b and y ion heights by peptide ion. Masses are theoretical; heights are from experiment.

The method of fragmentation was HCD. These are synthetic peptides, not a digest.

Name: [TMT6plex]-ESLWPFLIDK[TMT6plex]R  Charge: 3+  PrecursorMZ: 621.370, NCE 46
{175.119, 350} = y1
{266.692, 590} = y2++
{324.206, 30} = y3++
{359.213, 450} = b1
{446.245, 1000} = b2
{532.377, 420} = y2
{559.329, 950} = b3
{647.404, 50} = y3
{652.390, 20} = y8++
{745.408, 420} = b4
{760.488, 40} = y4
{842.461, 30} = b5
{873.572, 40} = y5
{989.529, 40} = b6
{1020.640, 40} = y6
{1117.693, 160} = y7
{1303.772, 20} = y8

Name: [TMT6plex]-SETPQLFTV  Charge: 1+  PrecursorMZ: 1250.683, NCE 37
{219.134, 40} = y2
{317.202, 270} = b1
{446.245, 1000} = b2
{547.292, 790} = b3
{644.345, 40} = b4
{704.398, 20} = y6
{772.404, 640} = b5
{885.488, 200} = b6
{1032.556, 70} = b7
{1133.604, 10} = b8

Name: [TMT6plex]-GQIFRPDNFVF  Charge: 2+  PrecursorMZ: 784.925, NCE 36
{166.086, 90} = y1
{265.155, 50} = y2
{287.192, 120} = b1
{415.250, 250} = b2
{416.256, 130} = b5++
{522.295, 1000} = b7++
{528.334, 330} = b3
{579.317, 310} = b8++
{652.851, 360} = b9++
{675.403, 220} = b4
{702.385, 240} = b10++
{831.504, 40} = b5
{894.447, 30} = y7
{1041.515, 90} = y8
{1043.583, 90} = b7
{1154.599, 50} = y9
{1157.626, 60} = b8
{1304.695, 60} = b9